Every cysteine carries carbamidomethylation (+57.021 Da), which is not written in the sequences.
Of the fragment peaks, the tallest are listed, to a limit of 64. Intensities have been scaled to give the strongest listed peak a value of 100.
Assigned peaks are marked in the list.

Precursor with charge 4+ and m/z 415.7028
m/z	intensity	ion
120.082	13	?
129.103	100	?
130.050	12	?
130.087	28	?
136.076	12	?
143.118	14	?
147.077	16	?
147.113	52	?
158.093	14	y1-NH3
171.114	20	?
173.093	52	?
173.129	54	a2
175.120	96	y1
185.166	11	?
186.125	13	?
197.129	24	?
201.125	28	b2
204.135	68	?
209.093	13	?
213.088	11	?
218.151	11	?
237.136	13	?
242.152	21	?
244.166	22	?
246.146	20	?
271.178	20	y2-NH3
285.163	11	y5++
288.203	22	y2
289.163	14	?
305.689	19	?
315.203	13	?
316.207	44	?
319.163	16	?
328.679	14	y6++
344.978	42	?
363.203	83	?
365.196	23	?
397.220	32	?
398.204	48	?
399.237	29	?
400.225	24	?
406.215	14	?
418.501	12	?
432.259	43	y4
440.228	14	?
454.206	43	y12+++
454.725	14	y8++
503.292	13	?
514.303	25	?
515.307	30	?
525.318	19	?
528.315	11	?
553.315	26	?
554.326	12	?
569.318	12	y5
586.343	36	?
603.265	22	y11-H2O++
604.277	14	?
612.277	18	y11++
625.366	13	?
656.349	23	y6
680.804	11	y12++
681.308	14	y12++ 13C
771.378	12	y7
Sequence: VTVHEGEHDSHGSIR, 0.99
Monoisotopic mass: 1658.7761 Da; Error: +3.6 ppm; Matched intensity: 29%; Bond coverage: 10 of 14; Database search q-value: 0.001; Termini: one end was not made by the enzyme

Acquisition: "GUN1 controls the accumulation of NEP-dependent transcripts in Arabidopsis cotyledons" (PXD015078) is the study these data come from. Origin (species): Arabidopsis thaliana. Conditions of this sample: strain: Col-0; genotype: wild type; material: seedlings (cotyledons); treatment: lincomycin; time: 6 days after sowing; extract: soluble protein fraction. The digestion used trypsin. The mass spectrometer used for acquisition was Q Exactive.